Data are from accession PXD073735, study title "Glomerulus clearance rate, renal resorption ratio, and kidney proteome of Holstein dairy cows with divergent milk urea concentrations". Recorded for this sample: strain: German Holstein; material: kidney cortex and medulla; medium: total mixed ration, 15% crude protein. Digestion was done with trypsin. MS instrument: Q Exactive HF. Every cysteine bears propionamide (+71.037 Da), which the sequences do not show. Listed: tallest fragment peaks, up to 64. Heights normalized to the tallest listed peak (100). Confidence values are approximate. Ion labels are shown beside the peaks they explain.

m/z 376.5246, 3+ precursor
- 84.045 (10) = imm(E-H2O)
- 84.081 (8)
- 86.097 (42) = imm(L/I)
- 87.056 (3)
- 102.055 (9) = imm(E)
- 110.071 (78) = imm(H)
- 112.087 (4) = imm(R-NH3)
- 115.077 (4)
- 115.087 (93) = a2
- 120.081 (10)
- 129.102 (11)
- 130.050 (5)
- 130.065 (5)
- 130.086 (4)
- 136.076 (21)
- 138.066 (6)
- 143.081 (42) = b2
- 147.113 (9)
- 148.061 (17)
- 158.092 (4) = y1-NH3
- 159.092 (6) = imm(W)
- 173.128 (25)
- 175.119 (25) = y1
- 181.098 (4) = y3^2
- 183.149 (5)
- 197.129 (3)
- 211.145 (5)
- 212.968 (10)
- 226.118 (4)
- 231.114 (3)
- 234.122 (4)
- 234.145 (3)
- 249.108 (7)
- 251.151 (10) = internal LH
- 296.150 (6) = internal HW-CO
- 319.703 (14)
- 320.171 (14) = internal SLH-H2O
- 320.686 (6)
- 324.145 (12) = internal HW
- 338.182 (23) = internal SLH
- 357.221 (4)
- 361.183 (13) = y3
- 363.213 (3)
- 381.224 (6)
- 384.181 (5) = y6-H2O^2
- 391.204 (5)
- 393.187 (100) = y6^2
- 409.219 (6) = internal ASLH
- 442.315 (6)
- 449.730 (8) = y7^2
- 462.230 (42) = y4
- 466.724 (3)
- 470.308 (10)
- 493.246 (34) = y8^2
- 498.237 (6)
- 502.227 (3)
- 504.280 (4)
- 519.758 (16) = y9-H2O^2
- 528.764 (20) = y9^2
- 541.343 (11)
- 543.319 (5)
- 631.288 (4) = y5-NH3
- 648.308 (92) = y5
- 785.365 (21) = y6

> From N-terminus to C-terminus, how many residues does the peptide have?
It contains 10 residues.

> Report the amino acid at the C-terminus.
R = arginine.

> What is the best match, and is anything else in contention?
* AASLHWTGER (confidence 99%)

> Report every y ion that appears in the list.
y1, y3, y4, y5, y6, y7, y8 and y9.

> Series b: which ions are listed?
b2.

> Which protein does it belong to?
Succinate dehydrogenase [ubiquinone] cytochrome b small subunit, mitochondrial (SDHD, Q95123), residues 60 to 69.

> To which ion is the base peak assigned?
m/z 393.187: y6^2, the last 6 residues (HWTGER), charge 2+.